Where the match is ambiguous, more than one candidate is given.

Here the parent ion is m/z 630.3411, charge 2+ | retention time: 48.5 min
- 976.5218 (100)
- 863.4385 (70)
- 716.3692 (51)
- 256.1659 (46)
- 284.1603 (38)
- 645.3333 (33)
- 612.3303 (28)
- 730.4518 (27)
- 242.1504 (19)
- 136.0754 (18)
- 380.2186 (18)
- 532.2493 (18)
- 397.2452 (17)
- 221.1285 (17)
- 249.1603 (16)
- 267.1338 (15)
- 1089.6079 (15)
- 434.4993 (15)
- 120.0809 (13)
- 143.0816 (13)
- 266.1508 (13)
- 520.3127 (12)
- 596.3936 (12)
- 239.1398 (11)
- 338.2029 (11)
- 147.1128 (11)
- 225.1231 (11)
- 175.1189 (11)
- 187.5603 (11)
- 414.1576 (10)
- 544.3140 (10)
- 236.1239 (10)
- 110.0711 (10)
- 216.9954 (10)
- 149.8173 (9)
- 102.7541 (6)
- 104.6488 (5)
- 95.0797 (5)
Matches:
  [Acetyl]-QILFALNQDR (65%)
Observed mass: 1258.668 Da
Peak identities:
* 120.0809 = imm F
* 143.0816 = a1
* 175.1189 = y1
* 256.1659 = a2
* 266.1508 = b2-H2O
* 267.1338 = b2-NH3
* 284.1603 = b2
* 380.2186 = b3-NH3
* 397.2452 = b3
* 532.2493 = y4
* 544.3140 = b4
* 645.3333 = y5
* 716.3692 = y6
* 863.4385 = y7
* 976.5218 = y8
* 1089.6079 = y9

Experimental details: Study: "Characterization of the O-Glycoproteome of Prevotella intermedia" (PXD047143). Organism of origin: Prevotella intermedia ATCC 25611 = DSM 20706. Recorded for this sample: strain: ATCC 25611. Proteins were subjected to digestion with trypsin. Note that the instrument was Orbitrap Fusion Lumos.